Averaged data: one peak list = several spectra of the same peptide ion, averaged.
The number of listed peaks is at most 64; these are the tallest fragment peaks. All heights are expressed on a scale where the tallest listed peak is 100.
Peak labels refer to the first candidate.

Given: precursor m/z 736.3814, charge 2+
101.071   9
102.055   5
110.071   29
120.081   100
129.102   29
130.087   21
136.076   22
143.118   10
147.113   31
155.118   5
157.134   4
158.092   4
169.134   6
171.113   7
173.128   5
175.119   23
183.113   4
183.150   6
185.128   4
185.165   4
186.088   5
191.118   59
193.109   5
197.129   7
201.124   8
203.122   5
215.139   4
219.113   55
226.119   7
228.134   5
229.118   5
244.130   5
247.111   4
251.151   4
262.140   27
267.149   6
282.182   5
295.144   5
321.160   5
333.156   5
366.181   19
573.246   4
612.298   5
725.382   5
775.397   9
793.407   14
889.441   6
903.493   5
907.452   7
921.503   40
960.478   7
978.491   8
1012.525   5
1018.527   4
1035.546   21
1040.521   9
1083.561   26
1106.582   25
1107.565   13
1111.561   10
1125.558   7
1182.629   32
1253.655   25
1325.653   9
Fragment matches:
ion	m/z
y1 +K	147.11
y6	612.30
y7 +L	725.38
y9 +PV	921.50
y10 +N	1035.55
y11 +A	1106.58
y12 +F	1253.66
b2 +AF	219.11
b3 +F	366.18
b13	1325.65
y1-H2O	129.10
y1-NH3	130.09
y9-H2O	903.49
a2	191.12
internal-AV-CO	143.12
internal-AN-CO	158.09
internal-PV-CO	169.13
internal-AV	171.11
internal-AN	186.09
internal-PV	197.13
internal-LT	215.14
internal-GAV	228.13
internal-FF-CO	267.15
internal-FF	295.14
internal-FAN	333.16
imm(F)	120.08
Call: AFFANPVLTGAVDK plus a sodium ion in place of a proton (+21.982 Da), site not determined 0.99
Source protein: 2,3-bisphosphoglycerate-independent phosphoglycerate mutase (gpmI, P37689)
Protein positions: 92-105

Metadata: Source organism: Escherichia coli. Fragmentation by HCD.